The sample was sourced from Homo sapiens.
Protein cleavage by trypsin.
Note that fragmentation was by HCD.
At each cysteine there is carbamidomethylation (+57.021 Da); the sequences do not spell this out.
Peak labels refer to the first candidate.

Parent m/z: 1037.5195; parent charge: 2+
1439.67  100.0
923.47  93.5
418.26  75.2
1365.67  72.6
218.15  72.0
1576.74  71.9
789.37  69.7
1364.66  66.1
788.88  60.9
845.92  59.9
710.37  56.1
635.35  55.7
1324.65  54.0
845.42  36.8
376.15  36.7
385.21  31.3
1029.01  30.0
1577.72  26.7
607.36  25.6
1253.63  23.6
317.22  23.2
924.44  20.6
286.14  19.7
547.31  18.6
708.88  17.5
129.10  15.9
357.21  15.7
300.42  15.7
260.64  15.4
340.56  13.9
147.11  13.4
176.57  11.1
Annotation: 147.11 = y1 +K, 218.15 = y2 +A, 317.22 = y3 +V, 418.26 = y4 +T, 710.37 = y6 +YE, 1253.63 = y11, 1324.65 = y12 +A, 1439.67 = y13 +D, 1576.74 = y14 +H, 788.88 = y14++, 845.42 = y15++ +L, 923.47 = y17++ +GV, 286.14 = b3 +LDG, 385.21 = b4 +V, 635.35 = b6 +LH, 1364.66 = b13, 129.10 = y1-H2O, 357.21 = a4, 1029.01 = parent-NH3++, 789.37 = y14++ M+1, 845.92 = y15++ M+1, 1365.67 = b13 M+1
What it could be:
  LDGVLHDASQ[Deamidated]DLVYETVAK | 99%
Modified residues: deamidation on Q10
Elemental formula: C91H144N22O33
Precursor mass error: -1.0 ppm
Share of listed intensity explained: 85%
Bond coverage: 12 of 18
Residues whose order the peaks leave open: L1-D2, S9-V13, Y14-E15